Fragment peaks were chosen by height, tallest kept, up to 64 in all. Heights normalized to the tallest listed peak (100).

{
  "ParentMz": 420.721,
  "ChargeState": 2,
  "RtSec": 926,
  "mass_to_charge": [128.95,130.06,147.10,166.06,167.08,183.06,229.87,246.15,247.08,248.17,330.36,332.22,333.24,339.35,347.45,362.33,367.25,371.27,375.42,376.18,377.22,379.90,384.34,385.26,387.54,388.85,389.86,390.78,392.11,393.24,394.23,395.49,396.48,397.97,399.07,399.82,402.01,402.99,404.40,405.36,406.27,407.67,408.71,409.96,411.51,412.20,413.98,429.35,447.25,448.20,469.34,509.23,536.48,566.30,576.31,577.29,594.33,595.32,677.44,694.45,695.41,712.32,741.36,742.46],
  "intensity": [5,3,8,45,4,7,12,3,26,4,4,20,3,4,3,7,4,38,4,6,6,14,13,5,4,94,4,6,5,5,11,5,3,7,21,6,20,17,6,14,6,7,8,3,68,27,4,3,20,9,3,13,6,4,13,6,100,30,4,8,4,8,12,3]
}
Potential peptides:
1. VM(ox)FN(deam)GKK | firm, 99%
Modified residues: oxidation on M2 and deamidation on N4 | Elemental formula: C37H61N9O11S | Monoisotopic mass: 839.4211 Da | Backbone bonds with an ion: 6 of 6 | Taxon: Homo sapiens | Stretches of unproven order: none
Ions assigned:
594.33,y5
411.51,parent-18^2+
371.27,y6^2+
595.32,y5 M+1
247.08,b2
447.25,y4
332.22,y3
576.31,y5-18
509.23,b4
741.36,y6
394.23,b3
694.45,b6
147.10,y1
376.18,b3-18
566.30,b5
695.41,b6 M+1
742.46,y6 M+1

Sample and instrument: Origin (species): Homo sapiens. Sample details: strain: HEK293 (protein source); material: recombinant deubiquitinated TOP2B protein, gel band; treatment: none (ERK storage buffer); method: nano C18 LC-MS/MS, LTQ-Orbitrap Velos Pro, CID top-10. Proteolysis was carried out with trypsin. The data were collected using CID fragmentation. The fragment scans are low resolution (about ±0.5 m/z).